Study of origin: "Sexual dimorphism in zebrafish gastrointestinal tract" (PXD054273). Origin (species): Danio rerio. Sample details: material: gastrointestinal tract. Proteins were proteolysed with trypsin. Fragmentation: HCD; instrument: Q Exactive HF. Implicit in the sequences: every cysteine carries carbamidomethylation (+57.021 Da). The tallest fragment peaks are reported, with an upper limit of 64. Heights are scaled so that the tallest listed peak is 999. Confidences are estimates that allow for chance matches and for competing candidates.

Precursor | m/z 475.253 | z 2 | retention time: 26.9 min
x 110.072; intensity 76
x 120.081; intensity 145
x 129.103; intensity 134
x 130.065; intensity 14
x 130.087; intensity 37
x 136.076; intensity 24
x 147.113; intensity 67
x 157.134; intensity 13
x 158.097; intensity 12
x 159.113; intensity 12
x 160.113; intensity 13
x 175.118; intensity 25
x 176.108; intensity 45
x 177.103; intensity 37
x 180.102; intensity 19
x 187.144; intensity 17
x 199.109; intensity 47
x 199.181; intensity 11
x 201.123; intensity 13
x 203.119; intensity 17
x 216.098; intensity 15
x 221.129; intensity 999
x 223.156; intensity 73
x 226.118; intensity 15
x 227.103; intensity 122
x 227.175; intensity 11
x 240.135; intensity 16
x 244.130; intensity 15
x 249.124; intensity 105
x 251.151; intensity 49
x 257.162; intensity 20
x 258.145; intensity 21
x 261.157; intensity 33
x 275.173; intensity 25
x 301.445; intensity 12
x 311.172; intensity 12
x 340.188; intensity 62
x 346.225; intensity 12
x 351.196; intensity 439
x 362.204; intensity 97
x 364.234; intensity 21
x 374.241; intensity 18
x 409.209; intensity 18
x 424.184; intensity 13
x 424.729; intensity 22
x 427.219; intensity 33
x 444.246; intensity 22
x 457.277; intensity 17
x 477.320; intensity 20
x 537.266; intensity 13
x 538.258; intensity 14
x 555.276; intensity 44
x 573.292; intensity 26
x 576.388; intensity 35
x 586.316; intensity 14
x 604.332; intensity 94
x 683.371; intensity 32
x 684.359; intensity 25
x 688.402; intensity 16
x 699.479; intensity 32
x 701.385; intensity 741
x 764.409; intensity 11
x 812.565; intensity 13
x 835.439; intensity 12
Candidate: TFPELSQK (near certain, 99%)
Mods: none
Molecular formula: C43H68N10O14
Calculated mass: 948.4916 Da
Bonds covered: 6 of 7
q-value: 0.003
Protein's organism: Danio rerio
Measured neutral mass: 948.491 Da
Peak labels: 120.08 imm. F; 129.10 y1-H2O+; 130.09 y1-NH3+; 147.11 y1+; 199.11 PE-CO internal; 201.12 LS internal; 216.10 SQ internal; 221.13 a2+; 227.10 PE internal; 249.12 b2+; 257.16 y2-H2O+; 258.15 y2-NH3+; 275.17 y2+; 340.19 PEL internal; 351.20 y6++; 362.20 y3+; 424.73 y7++; 427.22 PELS internal; 457.28 y4-H2O+; 555.28 PELSQ internal; 586.32 y5-H2O+; 604.33 y5+; 683.37 y6-H2O+; 684.36 y6-NH3+; 701.39 y6+